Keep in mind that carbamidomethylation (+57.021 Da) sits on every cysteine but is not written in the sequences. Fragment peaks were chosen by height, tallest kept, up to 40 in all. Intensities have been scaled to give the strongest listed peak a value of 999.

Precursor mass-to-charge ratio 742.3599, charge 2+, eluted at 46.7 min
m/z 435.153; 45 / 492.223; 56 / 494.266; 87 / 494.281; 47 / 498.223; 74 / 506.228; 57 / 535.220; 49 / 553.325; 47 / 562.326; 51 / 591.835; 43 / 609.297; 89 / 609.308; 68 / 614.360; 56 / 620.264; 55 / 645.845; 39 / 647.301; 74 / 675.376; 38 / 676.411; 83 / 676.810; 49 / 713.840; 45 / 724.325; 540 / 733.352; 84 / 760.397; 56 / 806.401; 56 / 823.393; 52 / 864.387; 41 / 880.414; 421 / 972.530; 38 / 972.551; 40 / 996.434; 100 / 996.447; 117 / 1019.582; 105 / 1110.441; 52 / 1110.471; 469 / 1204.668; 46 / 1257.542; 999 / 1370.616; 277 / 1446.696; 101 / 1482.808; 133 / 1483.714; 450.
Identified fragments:
494.266: y4
609.297: y5
724.325: y6
823.393: y7
880.414: y8
498.223: y9^2+
1110.471: y10
1257.542: y11
1370.616: y12
620.264: y11-H2O^2+
676.810: y12-H2O^2+
733.352: precursor-H2O^2+
435.153: int(FDDG)
Possible peptides: {"ILFDDGVDDTFAR": "confident"}
PTMs: none
Elemental formula: C66H98N16O23
Calculated mass: 1482.6991 Da
Bonds covered: 9 of 12
Precursor neutral mass: 1482.705 Da
Order not fixed by the main ion series: T10-R13

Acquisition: Species: Chryseobacterium nematophagum. Sample details: material: culture supernatant (secreted proteins); genotype: wild type; time: overnight culture; extract: TCA precipitation. The protease here was trypsin. The instrument was timsTOF HT.